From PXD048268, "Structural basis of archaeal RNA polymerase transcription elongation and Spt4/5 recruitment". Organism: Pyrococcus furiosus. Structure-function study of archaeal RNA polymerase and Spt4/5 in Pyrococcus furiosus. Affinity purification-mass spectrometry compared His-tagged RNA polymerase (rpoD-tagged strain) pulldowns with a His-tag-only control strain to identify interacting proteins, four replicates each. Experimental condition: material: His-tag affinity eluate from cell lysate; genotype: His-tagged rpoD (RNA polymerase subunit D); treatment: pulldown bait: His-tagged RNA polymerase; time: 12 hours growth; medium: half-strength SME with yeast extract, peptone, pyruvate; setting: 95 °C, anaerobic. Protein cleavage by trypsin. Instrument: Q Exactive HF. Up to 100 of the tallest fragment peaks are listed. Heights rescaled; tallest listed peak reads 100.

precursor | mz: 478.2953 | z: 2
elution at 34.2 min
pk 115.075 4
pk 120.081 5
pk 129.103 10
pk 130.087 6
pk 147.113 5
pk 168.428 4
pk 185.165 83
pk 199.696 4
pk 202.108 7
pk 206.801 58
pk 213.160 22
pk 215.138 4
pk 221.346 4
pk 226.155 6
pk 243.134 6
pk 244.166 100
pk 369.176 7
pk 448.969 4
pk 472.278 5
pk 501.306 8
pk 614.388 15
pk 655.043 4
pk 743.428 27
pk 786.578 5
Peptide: VLELSGLPK 99%
Mods: none | Molecular formula: C44H78N10O13 | Precursor error: +1.1 ppm | Bond coverage: 5 of 8 | Protein: NADP-dependent glyceraldehyde-3-phosphate dehydrogenase (PFDSM3638_03760, A0A5C0XP32) | Species: Pyrococcus furiosus | Neutral mass: 954.576 Da
Fragment matches: y1-H2O = 129.103, y1-NH3 = 130.087, y1 = 147.113, a2 = 185.165, b2 = 213.160, internal-LE-CO = 215.138, y2-H2O = 226.155, internal-LE = 243.134, y2 = 244.166, y5 = 501.306, y6 = 614.388, y7 = 743.428